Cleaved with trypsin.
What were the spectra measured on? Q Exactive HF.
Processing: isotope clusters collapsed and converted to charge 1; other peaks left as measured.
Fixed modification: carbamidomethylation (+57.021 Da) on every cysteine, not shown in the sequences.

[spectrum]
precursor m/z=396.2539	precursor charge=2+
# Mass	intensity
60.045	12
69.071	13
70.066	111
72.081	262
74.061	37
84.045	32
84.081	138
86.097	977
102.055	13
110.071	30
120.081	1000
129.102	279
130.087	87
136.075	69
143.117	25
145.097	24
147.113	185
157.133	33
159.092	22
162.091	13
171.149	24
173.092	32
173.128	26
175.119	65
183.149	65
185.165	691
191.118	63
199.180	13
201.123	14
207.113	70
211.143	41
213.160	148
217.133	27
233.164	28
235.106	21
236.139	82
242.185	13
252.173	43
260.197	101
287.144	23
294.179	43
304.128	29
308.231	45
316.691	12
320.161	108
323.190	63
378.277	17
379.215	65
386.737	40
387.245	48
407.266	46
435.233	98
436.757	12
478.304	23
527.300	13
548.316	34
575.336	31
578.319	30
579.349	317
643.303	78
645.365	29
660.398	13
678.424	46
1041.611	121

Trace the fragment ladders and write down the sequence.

The 2+ precursor ion, m/z 396.2539, has neutral mass 790.493 Da.

Start at 19.018 (water plus a proton) and follow the y series from the C-terminus:
y1 147.113: +128.095 = K
y2 260.197: +113.084 = L/I
y3 407.266: +147.069 = F
y4 478.304: +71.038 = A
y5 579.349: +101.045 = T
y6 678.424: +99.075 = V
MH+ minus the last y ion: 113.08 = L/I

Matched peptide: LVTAFLK. Calculated mass: 790.495 Da. The steps do not tell L from I, so the letters chosen there are not shown by the ladders.

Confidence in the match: secure
Labelled peaks:
147.113	y1
260.197	y2
407.266	y3
478.304	y4
579.349	y5
678.424	y6
213.160	b2
129.102	y1-H2O
130.087	y1-NH3
242.185	y2-H2O
185.165	a2
145.097	int(TA-CO)
173.092	int(TA)
173.128	int(VT-CO)
201.123	int(VT)
320.161	int(TAF)
72.081	immonium V
74.061	immonium T
84.081	immonium K-NH3
86.097	immonium L/I
120.081	immonium F